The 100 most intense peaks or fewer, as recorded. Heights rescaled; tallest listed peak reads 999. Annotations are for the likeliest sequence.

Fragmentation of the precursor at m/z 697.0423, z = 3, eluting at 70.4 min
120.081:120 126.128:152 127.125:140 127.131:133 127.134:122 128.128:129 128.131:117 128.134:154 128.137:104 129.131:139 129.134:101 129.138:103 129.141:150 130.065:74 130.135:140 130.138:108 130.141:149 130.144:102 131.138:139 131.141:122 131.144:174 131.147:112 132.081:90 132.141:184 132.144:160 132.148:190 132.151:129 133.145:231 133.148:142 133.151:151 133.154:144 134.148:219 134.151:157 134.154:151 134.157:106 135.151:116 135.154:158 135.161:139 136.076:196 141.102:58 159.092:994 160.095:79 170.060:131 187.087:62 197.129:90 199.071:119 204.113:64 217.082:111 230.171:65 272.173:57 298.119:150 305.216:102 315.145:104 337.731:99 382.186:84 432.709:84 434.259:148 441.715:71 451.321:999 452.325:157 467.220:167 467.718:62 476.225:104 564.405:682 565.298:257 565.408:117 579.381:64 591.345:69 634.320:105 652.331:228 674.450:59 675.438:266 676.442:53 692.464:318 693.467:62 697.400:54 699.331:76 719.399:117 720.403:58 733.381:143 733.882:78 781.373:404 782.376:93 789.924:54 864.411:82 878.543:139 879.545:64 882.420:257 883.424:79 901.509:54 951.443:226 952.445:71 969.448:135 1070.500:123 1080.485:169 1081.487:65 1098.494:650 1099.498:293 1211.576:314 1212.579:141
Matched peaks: 451.32 y1, 564.41 y2, 692.46 y3, 878.54 y4, 719.40 y9++, 434.26 b1, 565.30 b2, 652.33 b3, 781.37 b4, 882.42 b5, 969.45 b6, 1098.49 b7, 1211.58 b8, 674.45 y3-H2O, 675.44 y3-NH3, 634.32 b3-H2O, 864.41 b5-H2O, 951.44 b6-H2O, 1080.49 b7-H2O, 1070.50 a7, 199.07 internal SE-H2O, 217.08 internal SE, 315.15 internal WQ, 159.09 immonium W, 305.22 intact tag, 126.13 reporter, 127.13 reporter, 127.13 reporter, 127.13 reporter, 128.13 reporter, 128.13 reporter, 128.13 reporter, 128.14 reporter, 129.13 reporter, 129.13 reporter, 129.14 reporter, 129.14 reporter, 130.14 reporter, 130.14 reporter, 130.14 reporter, 130.14 reporter, 131.14 reporter, 131.14 reporter, 131.14 reporter, 131.15 reporter, 132.14 reporter, 132.14 reporter, 132.15 reporter, 132.15 reporter, 133.15 reporter, 133.15 reporter, 133.15 reporter, 133.15 reporter, 134.15 reporter, 134.15 reporter, 134.15 reporter, 134.16 reporter, 135.15 reporter, 135.15 reporter, 135.16 reporter, 160.10 immonium W isotope, 452.33 y1 isotope, 565.41 y2 isotope, 676.44 y3-NH3 isotope, 693.47 y3 isotope, 782.38 b4 isotope, 879.55 y4 isotope, 883.42 b5 isotope, 952.45 b6-H2O isotope, 1081.49 b7-H2O isotope, 1099.50 b7 isotope, 1212.58 b8 isotope
Sequence: (+304.21)-EMSETSELWQIK(+304.21) (99%)
Mods: a TMTpro tag on the N-terminus and a TMTpro tag on K12
Molecular formula: C80[13C]14H151N17[15N]4O29S
Precursor error: -0.4 ppm
Bonds covered: 11 of 11
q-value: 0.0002
From protein: Anaphase-promoting complex subunit 1 (ANAPC1, Q9H1A4)
Protein positions: 1804-1815
Observed mass: 2088.105 Da
Stretches of unproven order: none

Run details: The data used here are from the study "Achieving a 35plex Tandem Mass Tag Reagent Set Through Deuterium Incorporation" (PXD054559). Origin (species): Homo sapiens. Enzymatic digestion was performed using trypsin. The fragmentation method was HCD.